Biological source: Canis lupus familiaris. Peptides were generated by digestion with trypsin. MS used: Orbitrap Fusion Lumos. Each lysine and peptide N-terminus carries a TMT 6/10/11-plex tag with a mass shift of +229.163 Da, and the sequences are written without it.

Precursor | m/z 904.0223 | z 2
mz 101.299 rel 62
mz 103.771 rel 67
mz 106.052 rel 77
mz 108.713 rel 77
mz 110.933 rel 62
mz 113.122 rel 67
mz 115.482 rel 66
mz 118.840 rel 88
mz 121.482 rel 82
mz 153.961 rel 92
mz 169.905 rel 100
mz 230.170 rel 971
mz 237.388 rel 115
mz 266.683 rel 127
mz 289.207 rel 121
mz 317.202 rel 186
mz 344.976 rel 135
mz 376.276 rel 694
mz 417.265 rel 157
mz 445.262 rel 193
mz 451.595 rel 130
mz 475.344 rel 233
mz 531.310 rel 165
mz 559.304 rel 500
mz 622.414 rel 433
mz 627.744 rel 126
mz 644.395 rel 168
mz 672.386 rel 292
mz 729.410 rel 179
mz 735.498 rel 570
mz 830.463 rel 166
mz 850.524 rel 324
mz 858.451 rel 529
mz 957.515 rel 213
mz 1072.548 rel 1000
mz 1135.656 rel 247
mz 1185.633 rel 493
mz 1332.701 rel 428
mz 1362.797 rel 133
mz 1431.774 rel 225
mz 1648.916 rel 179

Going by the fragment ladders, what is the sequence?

With m/z 904.0223 and charge 2+, the precursor has a neutral mass of 1806.030 Da.

In the y series, reading runs from the C-terminus and begins at water plus a proton (19.018):
y1 376.276: +357.258 = K(+229.16)
y2 475.344: +99.068 = V
y3 622.414: +147.070 = F
y4 735.498: +113.084 = L/I
y5 850.524: +115.026 = D
y 1135.656: +285.132 = a gap (could be E + R, or V + W, in either order)
Intact peptide (MH+) less the final y ion: 671.38 = residues left unassigned

b series | from N-terminus | start H+ (1.007):
b1 317.202: +316.195 = S with the terminal +229.16
b2 445.262: +128.060 = Q
b3 559.304: +114.042 = N
b4 672.386: +113.082 = L/I
b5 729.410: +57.024 = G
b6 858.451: +129.041 = E
b7 957.515: +99.064 = V
b8 1072.548: +115.033 = D
b9 1185.633: +113.085 = L/I
b10 1332.701: +147.068 = F
b11 1431.774: +99.073 = V
The whole peptide (MH+ - H2O) lies 357.25 above the last b ion, matching K(+229.16)

The peptide comes out as SQNLGEVDIFVK, calculated mass 1806.029 Da. Caveat: nothing in these steps tells L from I.

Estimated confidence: 99%
Labelled peaks:
- whole tag, 230.170
- a1, 289.207
- b1, 317.202
- y1, 376.276
- a2, 417.265
- b2, 445.262
- y2, 475.344
- a3, 531.310
- b3, 559.304
- y3, 622.414
- a4, 644.395
- b4, 672.386
- b5, 729.410
- y4, 735.498
- a6, 830.463
- y5, 850.524
- b6, 858.451
- b7, 957.515
- b8, 1072.548
- y8, 1135.656
- b9, 1185.633
- b10, 1332.701
- b11, 1431.774